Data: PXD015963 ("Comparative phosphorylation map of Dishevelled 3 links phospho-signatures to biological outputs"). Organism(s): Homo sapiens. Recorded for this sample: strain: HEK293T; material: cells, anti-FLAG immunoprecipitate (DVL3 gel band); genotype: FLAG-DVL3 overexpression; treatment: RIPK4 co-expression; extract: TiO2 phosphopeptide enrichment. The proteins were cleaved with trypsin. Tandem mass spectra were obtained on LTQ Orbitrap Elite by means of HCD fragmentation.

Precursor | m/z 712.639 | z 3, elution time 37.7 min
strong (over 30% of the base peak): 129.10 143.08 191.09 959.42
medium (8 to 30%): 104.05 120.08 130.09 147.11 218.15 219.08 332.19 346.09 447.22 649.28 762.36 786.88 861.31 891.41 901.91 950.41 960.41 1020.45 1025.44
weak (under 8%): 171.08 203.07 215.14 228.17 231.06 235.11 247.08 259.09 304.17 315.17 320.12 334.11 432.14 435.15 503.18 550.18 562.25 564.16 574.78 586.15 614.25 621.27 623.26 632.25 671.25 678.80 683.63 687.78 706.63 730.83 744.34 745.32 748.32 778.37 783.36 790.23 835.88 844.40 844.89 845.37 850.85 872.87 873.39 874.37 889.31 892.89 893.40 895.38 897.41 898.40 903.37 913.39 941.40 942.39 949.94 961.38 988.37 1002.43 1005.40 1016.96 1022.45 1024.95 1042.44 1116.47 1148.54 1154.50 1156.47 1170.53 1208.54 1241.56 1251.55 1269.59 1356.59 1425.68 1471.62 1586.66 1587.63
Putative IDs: no confident match
Measured neutral mass: 2134.895 Da